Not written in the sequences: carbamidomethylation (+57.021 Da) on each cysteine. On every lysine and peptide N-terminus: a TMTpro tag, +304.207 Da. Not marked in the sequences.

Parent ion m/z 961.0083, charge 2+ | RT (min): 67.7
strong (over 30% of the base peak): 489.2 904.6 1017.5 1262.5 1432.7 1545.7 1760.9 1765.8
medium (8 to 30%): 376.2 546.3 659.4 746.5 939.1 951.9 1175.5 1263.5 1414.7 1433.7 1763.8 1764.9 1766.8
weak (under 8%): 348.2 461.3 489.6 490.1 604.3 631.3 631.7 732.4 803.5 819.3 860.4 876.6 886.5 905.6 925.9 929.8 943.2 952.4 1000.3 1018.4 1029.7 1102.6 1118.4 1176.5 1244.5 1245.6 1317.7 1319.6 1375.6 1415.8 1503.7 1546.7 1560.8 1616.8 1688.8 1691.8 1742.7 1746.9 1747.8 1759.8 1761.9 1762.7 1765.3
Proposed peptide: ALGISGTPTSQDGAWR
Posterior probability: 0.99
Modifications: only the fixed ones; Elemental formula: C77[13C]7H134N22[15N]2O27; Monoisotopic mass: 1920.0026 Da; Error: -0.3 ppm; Source protein: Large membrane protein (KY5_2145, A0A291Q6P5); Protein positions: 140-155; Organism: Streptomyces formicae; Precursor neutral mass: 1920.002 Da; Order not fixed by the main ion series: L2-G3, P8-T9, G13-A14
What each peak is:
1432.7  y(14) or b(12)
489.2  y(4)
1262.5  y(12)
904.6  b(7)
1017.5  y(9)
1545.7  y(15)
659.4  b(4)
1175.5  y(11)
376.2  b(1)
546.3  b(3)
746.5  b(5)
951.9  prec-H2O 2+
1263.5  y(12) isotope
1414.7  y(14)-H2O or b(12)-H2O
1546.7  y(15) isotope
1375.6  y(13)
1317.7  b(11)
1746.9  b(15)
819.3  y(7)
1018.4  y(9) isotope
803.5  b(6)
1560.8  b(14)
1747.8  b(15) isotope
1102.6  b(9)
1176.5  y(11) isotope
1118.4  y(10)
876.6  a(7)
1244.5  y(12)-H2O
348.2  a(1)
631.3  a(4)
886.5  b(7)-H2O
604.3  y(5)
1000.3  y(9)-NH3
732.4  y(6)
461.3  a(2)
905.6  b(7) isotope

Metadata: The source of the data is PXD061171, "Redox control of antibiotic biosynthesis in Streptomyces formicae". Sample from Streptomyces formicae. Digest: trypsin. Recorded with CID fragmentation (instrument: Orbitrap Eclipse). Expect fragment mass errors of up to 0.5 m/z.